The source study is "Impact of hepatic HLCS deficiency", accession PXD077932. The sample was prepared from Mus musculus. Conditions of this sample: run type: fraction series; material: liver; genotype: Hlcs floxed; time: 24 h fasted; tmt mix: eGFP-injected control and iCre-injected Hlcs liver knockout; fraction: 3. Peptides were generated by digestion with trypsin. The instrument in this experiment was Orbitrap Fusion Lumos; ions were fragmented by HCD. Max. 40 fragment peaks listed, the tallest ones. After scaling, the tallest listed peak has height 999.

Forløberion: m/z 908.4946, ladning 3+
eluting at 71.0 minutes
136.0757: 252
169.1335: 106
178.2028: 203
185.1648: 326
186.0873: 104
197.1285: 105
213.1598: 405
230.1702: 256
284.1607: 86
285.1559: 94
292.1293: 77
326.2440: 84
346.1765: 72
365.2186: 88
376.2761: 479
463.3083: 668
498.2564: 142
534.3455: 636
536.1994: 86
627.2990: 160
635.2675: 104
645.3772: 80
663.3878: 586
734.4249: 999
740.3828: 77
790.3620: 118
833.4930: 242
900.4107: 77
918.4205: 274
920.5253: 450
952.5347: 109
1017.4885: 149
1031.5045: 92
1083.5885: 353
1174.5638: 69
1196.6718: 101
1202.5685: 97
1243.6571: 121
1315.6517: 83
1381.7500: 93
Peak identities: 136.0757 is imm(Y) | 169.1335 is internal PV-CO | 185.1648 is a2 | 186.0873 is internal GQ | 197.1285 is internal PV | 213.1598 is b2 | 230.1702 is tag ion | 284.1607 is internal PVS | 285.1559 is internal QVG | 292.1293 is internal YQ | 326.2440 is b3 | 376.2761 is y1 | 463.3083 is y2 | 498.2564 is internal PVSVD | 534.3455 is y3 | 536.1994 is internal DEYQ | 627.2990 is internal PVSVDE | 645.3772 is y4-H2O | 663.3878 is y4 | 734.4249 is y5 | 833.4930 is y6 | 920.5253 is y7 | 952.5347 is b9 | 1083.5885 is y8 | 1196.6718 is y9 | 1243.6571 is b11 | 1381.7500 is y11
Proposed peptides: {"VILPVSVDEYQVGQLYSVAEASK[TMT6plex]": "very strong"}
PTMs: a TMT 6/10/11-plex tag on K23; Calculated monoisotopic mass: 2722.4632 Da; Precursor error: -0.5 ppm; Protein match: Phosphatidylinositol transfer protein alpha isoform (Pitpna, P53810); Residues: 9-31; Order not shown by the fragments: V1-I2, P4-E9, Y10-Q11, G13-Q14